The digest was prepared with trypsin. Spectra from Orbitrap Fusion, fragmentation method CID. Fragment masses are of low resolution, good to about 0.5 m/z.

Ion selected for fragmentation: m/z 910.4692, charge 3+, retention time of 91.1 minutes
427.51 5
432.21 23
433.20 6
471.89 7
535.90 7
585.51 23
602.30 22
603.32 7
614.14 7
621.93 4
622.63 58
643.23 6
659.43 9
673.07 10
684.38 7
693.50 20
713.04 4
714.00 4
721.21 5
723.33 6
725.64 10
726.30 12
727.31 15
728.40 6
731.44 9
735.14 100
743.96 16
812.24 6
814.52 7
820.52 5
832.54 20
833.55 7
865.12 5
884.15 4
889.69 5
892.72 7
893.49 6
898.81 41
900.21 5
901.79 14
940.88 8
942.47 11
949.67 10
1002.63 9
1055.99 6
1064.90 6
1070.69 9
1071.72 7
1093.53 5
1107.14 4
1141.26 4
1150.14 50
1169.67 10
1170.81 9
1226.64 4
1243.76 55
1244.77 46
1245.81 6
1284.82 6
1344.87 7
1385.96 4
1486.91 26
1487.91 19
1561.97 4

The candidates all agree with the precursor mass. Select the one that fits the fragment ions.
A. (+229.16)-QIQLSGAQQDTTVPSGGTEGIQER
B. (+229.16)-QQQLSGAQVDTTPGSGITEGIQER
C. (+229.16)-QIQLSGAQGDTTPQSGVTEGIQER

Answer: B

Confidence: 99%
Matched peaks: 432.21 y3; 433.20 y3 13C; 585.51 b9 2+ or y5-NH3; 602.30 y5; 603.32 y5 13C; 622.63 y12 2+; 673.07 y13 2+; 693.50 b11 2+; 723.33 y14 2+; 727.31 b4; 728.40 b4 13C; 731.44 y6; 735.14 b12-H2O 2+; 743.96 b12 2+; 832.54 y7; 833.55 y7 13C; 884.15 b16-H2O 2+; 942.47 b7; 949.67 b17 2+ or y19-H2O 2+; 1002.63 y9; 1070.69 b8; 1071.72 b8 13C; 1169.67 b9; 1170.81 b9 13C; 1226.64 y12-NH3; 1243.76 y12; 1244.77 y12 13C; 1284.82 b10; 1344.87 y13; 1385.96 b11; 1486.91 b12; 1487.91 b12 13C